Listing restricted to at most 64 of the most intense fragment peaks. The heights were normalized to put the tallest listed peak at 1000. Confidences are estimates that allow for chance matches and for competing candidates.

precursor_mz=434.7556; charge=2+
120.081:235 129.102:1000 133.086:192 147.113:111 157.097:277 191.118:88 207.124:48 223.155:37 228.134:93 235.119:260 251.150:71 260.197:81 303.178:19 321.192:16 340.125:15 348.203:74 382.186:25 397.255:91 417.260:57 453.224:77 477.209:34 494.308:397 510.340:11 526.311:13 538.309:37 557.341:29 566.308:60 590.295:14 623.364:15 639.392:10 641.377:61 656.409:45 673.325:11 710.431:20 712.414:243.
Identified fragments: a2 (129.10), y4 (494.31), b2 (157.10), int(PH) (235.12), y6 (712.41), Imm-F (120.08), y1 (147.11), b3 (228.13), y3 (397.26), y2 (260.20), int(AFPH) (453.22), int(PHI) (348.20), int(HI) (251.15), y5 (641.38), int(PH-CO) (207.12), int(HI-CO) (223.16), int(FPH) (382.19), y5++ (321.19)
Ranking:
1) GVAFPHIK, 99%
Modifications: none
Chemical formula: C42H65N11O9
Theoretical neutral mass: 867.4967 Da
Precursor error: -0.0 ppm
Matched intensity: 83%
Backbone bonds with an ion: 6 of 7
Taxon: Homo sapiens
Neutral mass: 867.497 Da
Cleavage: one end was not made by the enzyme

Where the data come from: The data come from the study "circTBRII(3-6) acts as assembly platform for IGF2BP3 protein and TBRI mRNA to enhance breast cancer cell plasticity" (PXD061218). Biological source: Homo sapiens. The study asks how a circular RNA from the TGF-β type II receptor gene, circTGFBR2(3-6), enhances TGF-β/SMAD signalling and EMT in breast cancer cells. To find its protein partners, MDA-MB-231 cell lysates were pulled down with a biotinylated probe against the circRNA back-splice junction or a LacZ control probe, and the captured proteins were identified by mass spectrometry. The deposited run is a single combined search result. The digesting enzyme was trypsin. How were the spectra acquired? On Orbitrap Exploris 480, using HCD.